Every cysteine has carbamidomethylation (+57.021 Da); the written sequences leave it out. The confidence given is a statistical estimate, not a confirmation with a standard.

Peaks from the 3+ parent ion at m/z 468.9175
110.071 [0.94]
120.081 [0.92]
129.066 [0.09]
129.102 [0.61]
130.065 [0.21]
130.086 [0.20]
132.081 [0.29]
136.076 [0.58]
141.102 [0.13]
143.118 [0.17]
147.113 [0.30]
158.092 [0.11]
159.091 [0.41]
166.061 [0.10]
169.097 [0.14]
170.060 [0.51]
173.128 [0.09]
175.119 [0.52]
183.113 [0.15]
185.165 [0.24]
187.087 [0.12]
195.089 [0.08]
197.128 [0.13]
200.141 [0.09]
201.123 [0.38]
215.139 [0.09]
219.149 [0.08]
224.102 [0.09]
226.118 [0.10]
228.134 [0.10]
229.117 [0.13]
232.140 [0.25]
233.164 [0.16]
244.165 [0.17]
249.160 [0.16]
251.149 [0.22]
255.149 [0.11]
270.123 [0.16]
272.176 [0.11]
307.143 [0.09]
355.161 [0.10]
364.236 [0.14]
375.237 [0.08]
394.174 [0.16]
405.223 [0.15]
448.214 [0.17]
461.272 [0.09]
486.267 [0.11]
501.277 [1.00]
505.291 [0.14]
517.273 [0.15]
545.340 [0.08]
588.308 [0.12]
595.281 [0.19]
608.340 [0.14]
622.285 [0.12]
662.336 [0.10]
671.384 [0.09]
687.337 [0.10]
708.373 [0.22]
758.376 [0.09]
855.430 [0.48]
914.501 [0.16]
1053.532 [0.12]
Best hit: WLLHPAADPQTR (strong, 90%)
Chemical formula: C64H97N19O17; Intensity explained: 29%; Bond coverage: 5 of 11; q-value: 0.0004; Precursor neutral mass: 1403.731 Da
Ion assignments: {"y4+": 501.277, "Imm-H": 110.071, "y1+": 175.119, "y8+": 855.430, "Imm-W": 159.091, "LLH internal": 364.236, "y1-NH3+": 158.092, "a2+": 272.176, "PAAD internal": 355.161, "y6+": 687.337, "y7+": 758.376}

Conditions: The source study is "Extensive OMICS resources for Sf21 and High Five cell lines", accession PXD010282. Species in the dataset: Spodoptera frugiperda and Trichoplusia ni. Recorded for this sample: strain: Sf21; material: cells; extract: tryptic peptides, high pH reversed-phase prefractionated; method: MaxQuant Andromeda peak list, HCD FTMS. The digestion used trypsin. Peaks come from MaxQuant's processed lists, in which most multiply charged fragments are given as 1+.